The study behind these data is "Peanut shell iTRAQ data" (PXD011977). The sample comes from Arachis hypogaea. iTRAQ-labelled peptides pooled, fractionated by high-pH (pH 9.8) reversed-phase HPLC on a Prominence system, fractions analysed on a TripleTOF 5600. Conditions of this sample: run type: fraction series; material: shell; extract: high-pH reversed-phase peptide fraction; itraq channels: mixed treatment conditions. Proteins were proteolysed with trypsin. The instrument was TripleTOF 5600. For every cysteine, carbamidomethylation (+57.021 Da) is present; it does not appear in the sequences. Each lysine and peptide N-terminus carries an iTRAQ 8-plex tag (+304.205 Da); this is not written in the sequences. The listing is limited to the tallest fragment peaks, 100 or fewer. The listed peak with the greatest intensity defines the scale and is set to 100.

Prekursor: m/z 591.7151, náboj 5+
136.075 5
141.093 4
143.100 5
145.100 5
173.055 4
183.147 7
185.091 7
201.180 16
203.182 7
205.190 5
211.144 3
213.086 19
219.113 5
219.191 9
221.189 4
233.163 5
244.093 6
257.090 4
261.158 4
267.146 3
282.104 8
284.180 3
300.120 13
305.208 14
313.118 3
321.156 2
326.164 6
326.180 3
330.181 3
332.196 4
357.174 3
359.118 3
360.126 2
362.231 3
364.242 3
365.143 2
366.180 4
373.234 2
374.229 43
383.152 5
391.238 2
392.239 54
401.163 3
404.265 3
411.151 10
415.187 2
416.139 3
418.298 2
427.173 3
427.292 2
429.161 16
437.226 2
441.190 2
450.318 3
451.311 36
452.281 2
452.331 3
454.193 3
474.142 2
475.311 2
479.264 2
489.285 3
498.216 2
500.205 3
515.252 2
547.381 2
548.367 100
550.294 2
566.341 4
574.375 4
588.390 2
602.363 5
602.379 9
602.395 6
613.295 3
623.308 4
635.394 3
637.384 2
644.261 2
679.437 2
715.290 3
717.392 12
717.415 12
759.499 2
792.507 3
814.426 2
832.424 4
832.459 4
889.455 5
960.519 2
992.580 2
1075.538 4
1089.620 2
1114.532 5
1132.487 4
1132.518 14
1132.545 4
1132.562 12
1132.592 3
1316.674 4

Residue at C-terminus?
K, lysine.

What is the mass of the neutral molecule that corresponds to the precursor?
It comes to 2953.539 Da, via (m/z − 1.00728) × 5.

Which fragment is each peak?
{"451.311": "y1", "548.367": "y2", "1089.620": "y7", "392.239": "b1", "602.379": "b3", "717.415": "b4", "832.424": "b5", "889.455": "b6", "1075.538": "b8", "1132.545": "b9", "1316.674": "b11", "814.426": "b5-H2O", "1114.532": "b9-H2O", "244.093": "internal-N(deam)GA", "300.120": "internal-PDS", "332.196": "internal-IAF", "357.174": "internal-ADGI", "359.118": "internal-DN(deam)GA", "366.180": "internal-AFF", "401.163": "internal-IDN(deam)G", "429.161": "internal-PDSE", "479.264": "internal-IAFF", "498.216": "internal-PIDN(deam)G"}

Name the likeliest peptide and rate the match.
* SPIDN(deam)GADGIAFFIAAPDSEIPK: 99%

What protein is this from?
Alpha-methyl-mannoside-specific lectin (Q70DJ5), residues 107 to 129; number of other genes with the same peptide: 4.

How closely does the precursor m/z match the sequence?
Computed m/z 591.7180, giving -4.8 ppm error.